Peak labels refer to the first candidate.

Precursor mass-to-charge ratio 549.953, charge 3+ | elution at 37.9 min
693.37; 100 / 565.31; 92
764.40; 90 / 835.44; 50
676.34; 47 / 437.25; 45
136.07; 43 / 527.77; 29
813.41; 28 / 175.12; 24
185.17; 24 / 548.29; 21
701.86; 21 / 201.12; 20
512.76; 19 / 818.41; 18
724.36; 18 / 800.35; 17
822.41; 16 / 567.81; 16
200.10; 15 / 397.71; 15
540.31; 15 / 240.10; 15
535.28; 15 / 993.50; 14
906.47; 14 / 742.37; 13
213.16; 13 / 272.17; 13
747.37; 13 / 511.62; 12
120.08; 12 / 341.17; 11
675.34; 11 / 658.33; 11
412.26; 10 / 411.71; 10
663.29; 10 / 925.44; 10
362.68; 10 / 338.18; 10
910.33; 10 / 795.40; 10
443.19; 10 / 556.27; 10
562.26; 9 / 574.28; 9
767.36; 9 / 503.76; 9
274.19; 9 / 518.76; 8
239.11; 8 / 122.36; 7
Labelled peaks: {"y1": 175.12, "y2": 274.19, "y3": 437.25, "y4": 565.31, "y5": 693.37, "y6": 764.40, "y7": 835.44, "y8": 906.47, "y9": 993.50, "b2": 213.16, "b4": 412.26, "b5": 540.31, "b7": 742.37, "b8": 813.41, "y4-NH3": 548.29, "y5-NH3": 676.34, "y6-NH3": 747.37, "y7-NH3": 818.41, "b7-H2O": 724.36, "b8-H2O": 795.40, "a2": 185.17, "AQ internal": 200.10, "AQQD internal": 443.19, "Y immonium": 136.07}
Peptide: VLAQQDSAAAQQYVR (confidence 99%)
PTMs: none | Elemental formula: C70H114N22O24 | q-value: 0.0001 | Protein: TBC1 domain family, member 19 (Tbc1d19, A6IJF4) | Organism: Rattus norvegicus

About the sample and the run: Organism of origin: Rattus norvegicus. Proteolytic enzyme: trypsin. MS instrument: Orbitrap Exploris 480 | fragmentation: HCD.